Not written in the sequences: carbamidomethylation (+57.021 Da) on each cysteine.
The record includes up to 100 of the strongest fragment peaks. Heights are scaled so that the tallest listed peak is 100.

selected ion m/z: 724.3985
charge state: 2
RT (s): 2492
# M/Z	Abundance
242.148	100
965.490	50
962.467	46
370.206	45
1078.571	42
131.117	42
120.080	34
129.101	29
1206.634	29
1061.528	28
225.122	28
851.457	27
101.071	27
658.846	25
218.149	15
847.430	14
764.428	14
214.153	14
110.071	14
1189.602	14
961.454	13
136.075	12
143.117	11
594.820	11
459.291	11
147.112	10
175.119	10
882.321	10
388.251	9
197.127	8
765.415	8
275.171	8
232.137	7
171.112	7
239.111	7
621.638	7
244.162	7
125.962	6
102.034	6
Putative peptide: IQQLNSGTFAGLAK
Certainty: very strong
Mods: none
Chemical formula: C64H106N18O20
Error: -0.4 ppm
Backbone bonds with an ion: 9 of 13
Protein match: Protein ELFN1 (ELFN1, P0C7U0)
Position in protein: 168-181
Organism: Homo sapiens
Observed mass: 1446.782 Da
Identified fragments: 101.071 -> immonium Q, 120.080 -> immonium F, 129.101 -> y1-H2O, 143.117 -> internal GL-CO, 147.112 -> y1, 171.112 -> internal GL, 214.153 -> a2, 218.149 -> y2, 225.122 -> b2-NH3, 242.148 -> b2, 370.206 -> b3, 388.251 -> y4, 459.291 -> y5, 594.820 -> y12-H2O^2, 658.846 -> y13-H2O^2, 764.428 -> y8, 851.457 -> y9, 965.490 -> y10, 1078.571 -> y11, 1189.602 -> y12-NH3, 1206.634 -> y12

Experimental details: Organism: Homo sapiens. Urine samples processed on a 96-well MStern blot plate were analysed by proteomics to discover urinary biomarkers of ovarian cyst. Conditions of this sample: material: urine; method: MStern blot, Q Exactive, 75 min gradient, DDA. Enzyme used for proteolysis: trypsin. Fragmentation method: HCD.